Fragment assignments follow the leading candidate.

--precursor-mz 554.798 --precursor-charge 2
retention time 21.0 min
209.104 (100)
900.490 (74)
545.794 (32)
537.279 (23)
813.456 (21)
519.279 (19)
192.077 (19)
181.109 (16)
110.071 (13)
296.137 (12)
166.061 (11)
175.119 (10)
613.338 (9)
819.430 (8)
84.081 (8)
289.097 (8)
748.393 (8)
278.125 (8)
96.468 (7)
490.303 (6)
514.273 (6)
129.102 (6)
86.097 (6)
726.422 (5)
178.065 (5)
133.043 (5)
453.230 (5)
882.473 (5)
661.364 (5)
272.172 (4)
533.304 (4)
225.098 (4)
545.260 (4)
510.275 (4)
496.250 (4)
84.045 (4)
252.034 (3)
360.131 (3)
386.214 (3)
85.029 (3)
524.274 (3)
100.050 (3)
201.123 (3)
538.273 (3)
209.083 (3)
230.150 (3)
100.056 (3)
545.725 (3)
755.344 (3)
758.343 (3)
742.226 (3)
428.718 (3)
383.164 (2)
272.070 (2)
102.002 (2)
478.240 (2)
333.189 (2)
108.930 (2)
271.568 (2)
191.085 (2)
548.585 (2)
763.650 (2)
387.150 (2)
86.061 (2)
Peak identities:
175.119: y1
272.172: y2
386.214: y3
514.273: y4
613.338: y5
726.422: y6
813.456: y7
900.490: y8
519.279: y9 2+
209.104: b2
296.137: b3
383.164: b4
496.250: b5
882.473: y8-H2O
510.275: y9-H2O 2+
278.125: b3-H2O
478.240: b5-H2O
181.109: a2
545.794: p-H2O 2+
201.123: int. SL
225.098: int. HS
84.045: imm(Q-NH3)
86.097: imm(L/I)
110.071: imm(H)
Assignment: AHSSLVQNPR
Conf.: secure
Mods: none | Elemental formula: C46H77N17O15 | Monoisotopic mass: 1107.5785 Da | Matched intensity: 65% | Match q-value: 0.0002 | Protein match: Gta-1 (WBGene00108716, A0A2A6BWS0) | Residues: 391-400 | Taxon: Pristionchus pacificus | Order not shown by the fragments: none

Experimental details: Species listed for the study: Caenorhabditis briggsae and Pristionchus pacificus. Digestion of the proteins employed trypsin. Mass spectrometer: Q Exactive Plus. Fragmentation method: HCD.